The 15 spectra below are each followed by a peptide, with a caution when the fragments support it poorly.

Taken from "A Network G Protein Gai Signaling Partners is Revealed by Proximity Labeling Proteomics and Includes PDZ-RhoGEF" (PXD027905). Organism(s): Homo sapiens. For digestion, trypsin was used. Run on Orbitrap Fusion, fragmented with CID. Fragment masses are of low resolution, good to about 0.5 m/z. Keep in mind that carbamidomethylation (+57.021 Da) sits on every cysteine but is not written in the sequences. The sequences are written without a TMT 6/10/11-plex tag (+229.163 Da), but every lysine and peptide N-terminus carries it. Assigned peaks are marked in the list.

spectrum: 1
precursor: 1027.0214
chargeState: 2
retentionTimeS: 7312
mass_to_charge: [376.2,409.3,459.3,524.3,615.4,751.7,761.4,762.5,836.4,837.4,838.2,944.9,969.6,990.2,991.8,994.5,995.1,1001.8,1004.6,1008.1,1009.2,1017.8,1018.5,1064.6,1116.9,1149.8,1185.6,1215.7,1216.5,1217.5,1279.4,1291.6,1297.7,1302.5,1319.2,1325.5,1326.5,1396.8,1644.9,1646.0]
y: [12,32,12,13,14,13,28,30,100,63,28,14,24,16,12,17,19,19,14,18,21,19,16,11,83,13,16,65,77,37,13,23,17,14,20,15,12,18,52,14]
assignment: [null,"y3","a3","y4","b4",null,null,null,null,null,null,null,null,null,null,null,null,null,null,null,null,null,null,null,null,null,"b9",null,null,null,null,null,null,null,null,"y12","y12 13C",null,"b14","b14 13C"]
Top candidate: SGLQLSLEQGTGEN(deam)SFR, probability 0.50; or M(ox)NLTGNDQEGRESK, probability 0.05

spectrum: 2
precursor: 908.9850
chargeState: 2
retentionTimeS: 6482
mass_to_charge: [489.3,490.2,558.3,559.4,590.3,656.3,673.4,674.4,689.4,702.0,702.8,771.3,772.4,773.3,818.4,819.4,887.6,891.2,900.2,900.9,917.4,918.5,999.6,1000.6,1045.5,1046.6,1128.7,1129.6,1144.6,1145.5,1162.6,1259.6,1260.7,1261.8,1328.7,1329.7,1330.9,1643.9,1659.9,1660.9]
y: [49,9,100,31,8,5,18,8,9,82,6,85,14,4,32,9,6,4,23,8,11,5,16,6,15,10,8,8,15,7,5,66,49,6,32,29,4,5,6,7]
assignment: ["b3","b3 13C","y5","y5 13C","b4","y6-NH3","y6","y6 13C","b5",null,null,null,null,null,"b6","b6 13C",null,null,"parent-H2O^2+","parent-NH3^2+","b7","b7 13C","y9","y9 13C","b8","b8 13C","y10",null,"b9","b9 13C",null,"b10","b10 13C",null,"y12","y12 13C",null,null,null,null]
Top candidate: SGDTVEVQVN(deam)GNLVR, probability 0.99

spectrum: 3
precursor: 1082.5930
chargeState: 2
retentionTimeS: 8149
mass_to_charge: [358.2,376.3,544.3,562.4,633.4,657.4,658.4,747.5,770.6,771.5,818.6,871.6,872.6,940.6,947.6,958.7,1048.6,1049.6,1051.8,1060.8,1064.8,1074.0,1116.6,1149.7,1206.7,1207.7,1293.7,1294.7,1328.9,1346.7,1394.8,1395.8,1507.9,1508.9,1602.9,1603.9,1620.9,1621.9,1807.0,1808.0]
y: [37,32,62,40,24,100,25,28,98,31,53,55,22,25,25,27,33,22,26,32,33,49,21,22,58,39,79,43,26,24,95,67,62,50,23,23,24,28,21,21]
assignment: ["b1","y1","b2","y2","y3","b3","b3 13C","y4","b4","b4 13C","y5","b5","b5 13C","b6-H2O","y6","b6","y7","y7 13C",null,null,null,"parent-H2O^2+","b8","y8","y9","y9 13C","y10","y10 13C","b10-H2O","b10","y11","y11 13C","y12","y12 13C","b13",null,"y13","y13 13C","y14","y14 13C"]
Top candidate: QWLLTSGTTEANAWK, probability 0.99

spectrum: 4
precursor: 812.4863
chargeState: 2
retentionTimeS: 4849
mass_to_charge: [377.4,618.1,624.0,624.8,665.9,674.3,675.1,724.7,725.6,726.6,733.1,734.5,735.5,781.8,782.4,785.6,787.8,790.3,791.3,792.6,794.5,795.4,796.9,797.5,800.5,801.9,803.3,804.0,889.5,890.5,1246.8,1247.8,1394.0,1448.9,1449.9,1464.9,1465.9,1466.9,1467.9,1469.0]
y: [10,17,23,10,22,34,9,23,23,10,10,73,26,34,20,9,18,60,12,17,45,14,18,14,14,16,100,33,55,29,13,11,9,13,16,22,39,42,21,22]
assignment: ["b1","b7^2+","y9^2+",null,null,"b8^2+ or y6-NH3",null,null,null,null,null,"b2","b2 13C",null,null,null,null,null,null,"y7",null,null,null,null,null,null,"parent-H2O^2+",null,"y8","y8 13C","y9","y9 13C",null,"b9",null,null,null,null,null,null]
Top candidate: FKPTQSSLTR isolated at M+1, probability 0.99

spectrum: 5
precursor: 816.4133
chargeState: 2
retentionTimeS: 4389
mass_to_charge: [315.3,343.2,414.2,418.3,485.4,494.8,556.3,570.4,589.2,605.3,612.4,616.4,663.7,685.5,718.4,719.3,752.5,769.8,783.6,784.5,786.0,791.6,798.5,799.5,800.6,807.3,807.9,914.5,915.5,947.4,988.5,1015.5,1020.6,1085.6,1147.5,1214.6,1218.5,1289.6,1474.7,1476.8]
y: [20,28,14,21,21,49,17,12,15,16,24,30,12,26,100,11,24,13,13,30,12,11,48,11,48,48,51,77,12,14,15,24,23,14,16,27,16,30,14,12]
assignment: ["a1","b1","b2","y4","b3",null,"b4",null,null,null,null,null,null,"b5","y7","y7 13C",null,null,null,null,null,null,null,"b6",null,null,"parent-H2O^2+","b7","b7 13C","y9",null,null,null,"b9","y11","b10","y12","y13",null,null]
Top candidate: IAAAENN(deam)GNESGVR, probability 0.98

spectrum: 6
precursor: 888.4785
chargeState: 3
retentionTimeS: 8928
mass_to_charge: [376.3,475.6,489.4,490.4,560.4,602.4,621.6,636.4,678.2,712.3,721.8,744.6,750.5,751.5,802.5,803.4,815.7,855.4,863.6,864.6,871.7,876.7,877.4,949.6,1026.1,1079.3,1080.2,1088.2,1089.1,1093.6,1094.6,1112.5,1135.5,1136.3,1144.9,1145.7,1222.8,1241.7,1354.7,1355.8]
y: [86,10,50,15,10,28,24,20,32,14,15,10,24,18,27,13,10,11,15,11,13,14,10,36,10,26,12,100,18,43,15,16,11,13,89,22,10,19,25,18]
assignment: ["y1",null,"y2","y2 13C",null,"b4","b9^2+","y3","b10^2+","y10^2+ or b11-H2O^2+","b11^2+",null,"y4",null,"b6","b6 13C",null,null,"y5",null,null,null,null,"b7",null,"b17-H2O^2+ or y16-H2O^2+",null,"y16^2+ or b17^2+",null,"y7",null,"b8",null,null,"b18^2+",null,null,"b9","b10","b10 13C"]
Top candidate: STAISLFYELSEN(deam)DLNFIK, probability 0.60; or STAISLFYELSENDLN(deam)FIK, probability 0.35

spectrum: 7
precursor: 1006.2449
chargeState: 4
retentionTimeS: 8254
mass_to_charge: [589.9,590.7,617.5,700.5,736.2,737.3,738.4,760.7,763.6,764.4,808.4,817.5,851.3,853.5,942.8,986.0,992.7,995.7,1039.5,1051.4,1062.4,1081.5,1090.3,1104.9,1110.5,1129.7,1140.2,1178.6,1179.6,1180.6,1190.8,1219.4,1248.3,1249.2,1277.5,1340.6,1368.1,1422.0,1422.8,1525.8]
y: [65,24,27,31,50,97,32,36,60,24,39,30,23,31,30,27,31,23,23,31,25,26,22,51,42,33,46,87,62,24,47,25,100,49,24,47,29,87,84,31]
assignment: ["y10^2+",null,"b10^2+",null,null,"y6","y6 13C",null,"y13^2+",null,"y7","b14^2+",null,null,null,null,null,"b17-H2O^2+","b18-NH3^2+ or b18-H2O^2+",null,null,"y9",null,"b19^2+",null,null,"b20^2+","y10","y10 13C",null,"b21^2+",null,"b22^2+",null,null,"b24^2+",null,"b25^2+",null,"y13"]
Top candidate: GVEHPLSGVQGETLTSWSLATDPSYPCLAGPCTFR isolated at M+2, probability 0.90

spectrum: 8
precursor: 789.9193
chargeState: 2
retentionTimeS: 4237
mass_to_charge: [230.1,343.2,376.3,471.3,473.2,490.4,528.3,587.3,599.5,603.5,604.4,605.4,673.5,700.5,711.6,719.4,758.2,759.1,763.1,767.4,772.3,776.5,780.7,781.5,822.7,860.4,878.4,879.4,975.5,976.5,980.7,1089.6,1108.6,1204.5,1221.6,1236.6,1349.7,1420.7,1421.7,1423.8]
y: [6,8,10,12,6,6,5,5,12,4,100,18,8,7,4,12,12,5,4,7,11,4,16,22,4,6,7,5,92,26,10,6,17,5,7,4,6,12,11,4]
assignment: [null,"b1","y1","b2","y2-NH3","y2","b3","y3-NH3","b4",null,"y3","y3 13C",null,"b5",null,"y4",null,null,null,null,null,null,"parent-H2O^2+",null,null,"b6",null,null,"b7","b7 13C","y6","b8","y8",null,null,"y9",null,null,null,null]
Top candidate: LQGATCN(deam)NNK, probability 0.98

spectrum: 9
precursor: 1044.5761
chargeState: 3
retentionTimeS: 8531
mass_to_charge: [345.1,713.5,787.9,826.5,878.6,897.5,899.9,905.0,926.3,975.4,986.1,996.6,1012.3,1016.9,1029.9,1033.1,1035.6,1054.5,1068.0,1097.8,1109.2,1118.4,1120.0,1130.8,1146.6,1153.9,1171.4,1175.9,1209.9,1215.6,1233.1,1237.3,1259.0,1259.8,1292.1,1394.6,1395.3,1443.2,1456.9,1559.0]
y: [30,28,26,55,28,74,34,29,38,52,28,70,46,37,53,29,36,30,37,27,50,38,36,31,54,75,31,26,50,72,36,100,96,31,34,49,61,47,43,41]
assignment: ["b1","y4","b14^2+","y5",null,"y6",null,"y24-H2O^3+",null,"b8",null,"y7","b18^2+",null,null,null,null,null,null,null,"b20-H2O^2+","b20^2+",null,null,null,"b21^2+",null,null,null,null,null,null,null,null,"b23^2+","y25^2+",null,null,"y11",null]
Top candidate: N(deam)GAFVNAATLGAQETPLHLVALYSSK, probability 0.65; or NGAFVN(deam)AATLGAQETPLHLVALYSSK, probability 0.20

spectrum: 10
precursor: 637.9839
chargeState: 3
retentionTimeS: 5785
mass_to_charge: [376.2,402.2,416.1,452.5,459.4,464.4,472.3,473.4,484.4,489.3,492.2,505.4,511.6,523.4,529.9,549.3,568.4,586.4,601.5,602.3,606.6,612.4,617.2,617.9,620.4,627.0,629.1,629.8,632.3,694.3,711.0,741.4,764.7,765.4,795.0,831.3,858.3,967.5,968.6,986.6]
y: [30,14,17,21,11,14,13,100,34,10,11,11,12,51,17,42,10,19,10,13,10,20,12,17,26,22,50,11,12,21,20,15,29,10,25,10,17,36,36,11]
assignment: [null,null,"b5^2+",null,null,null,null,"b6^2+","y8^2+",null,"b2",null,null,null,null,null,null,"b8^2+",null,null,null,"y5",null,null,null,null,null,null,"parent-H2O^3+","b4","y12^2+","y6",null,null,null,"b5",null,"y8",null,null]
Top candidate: FDSN(deam)HNPEEPNIIR, probability 0.70

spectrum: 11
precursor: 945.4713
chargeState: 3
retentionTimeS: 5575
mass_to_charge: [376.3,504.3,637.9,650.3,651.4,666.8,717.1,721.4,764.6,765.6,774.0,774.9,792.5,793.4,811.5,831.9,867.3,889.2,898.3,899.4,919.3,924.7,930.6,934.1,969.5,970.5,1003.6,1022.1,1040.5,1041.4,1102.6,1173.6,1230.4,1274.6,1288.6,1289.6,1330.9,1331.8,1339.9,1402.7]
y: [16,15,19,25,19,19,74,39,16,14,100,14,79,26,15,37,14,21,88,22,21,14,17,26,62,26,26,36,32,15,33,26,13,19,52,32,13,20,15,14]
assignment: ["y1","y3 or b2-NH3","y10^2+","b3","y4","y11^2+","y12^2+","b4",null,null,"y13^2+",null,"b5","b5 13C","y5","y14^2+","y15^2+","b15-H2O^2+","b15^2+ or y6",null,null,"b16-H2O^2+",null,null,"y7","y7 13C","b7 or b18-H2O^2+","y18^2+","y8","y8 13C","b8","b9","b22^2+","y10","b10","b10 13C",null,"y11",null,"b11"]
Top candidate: YQEAAPNVAN(deam)NTGPHAASCFGAK, probability 0.85; or YQEAAPNVANN(deam)TGPHAASCFGAK, probability 0.10

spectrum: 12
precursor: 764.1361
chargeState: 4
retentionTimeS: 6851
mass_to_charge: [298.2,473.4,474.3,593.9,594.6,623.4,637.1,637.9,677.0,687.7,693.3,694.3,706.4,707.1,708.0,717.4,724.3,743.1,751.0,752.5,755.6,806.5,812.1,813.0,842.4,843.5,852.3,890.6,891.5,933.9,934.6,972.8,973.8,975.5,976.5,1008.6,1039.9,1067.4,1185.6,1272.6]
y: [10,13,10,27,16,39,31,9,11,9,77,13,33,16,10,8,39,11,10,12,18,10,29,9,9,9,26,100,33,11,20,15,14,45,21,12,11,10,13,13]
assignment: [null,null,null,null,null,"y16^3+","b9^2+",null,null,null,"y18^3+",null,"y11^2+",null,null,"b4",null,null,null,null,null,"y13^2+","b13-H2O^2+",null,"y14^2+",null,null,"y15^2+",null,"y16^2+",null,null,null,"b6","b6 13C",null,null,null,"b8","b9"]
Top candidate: EVVCEEPLSPATVPGMHTEDNPGK isolated at M+2, probability 0.90

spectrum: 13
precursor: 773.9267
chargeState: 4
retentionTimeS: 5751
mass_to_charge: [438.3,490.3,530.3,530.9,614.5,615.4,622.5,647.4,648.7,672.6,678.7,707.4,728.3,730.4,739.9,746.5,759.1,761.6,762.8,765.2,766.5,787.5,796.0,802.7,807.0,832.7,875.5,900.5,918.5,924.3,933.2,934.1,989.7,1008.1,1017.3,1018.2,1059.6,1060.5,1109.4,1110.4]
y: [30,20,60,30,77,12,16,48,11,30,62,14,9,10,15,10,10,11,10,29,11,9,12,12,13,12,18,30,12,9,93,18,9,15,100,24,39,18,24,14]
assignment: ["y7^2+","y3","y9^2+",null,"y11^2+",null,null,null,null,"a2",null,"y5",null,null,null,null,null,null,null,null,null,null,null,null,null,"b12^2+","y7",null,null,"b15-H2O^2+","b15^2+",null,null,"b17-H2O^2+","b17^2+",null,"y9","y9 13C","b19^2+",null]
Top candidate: LKEPGPPLASSQGGSPAPSPAGCGGK isolated at M+1, probability 0.60

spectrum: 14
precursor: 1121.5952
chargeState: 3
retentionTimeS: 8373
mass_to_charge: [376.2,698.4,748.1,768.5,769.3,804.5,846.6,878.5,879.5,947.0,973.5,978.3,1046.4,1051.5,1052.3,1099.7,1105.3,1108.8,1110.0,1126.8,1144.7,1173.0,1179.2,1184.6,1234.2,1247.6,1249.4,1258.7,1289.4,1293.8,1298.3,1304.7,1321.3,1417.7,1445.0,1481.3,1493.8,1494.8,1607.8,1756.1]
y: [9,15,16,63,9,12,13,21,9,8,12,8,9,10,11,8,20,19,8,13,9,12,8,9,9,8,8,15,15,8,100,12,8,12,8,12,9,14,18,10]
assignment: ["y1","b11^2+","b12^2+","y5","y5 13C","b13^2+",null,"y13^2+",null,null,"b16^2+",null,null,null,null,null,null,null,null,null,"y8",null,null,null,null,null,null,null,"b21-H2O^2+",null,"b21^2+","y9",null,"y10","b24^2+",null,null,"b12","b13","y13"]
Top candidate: VN(deam)GEVSHVDIDVLPQIICCSEPPVVK, probability 0.70

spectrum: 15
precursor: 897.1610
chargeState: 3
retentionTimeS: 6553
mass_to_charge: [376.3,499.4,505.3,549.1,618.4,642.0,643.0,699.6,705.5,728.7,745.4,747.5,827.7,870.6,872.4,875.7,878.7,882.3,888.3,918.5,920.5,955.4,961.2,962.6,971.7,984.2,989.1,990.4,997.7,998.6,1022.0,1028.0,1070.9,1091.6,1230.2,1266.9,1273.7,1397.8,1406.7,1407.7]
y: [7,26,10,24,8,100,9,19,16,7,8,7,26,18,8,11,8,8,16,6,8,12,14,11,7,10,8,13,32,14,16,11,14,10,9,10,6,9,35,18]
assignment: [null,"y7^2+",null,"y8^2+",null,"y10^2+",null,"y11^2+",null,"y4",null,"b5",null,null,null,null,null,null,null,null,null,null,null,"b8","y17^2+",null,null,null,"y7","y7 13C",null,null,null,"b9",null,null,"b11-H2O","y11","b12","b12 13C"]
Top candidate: SLMSVSGAETVN(deam)GEVPATPVKR isolated at M+1, probability 0.55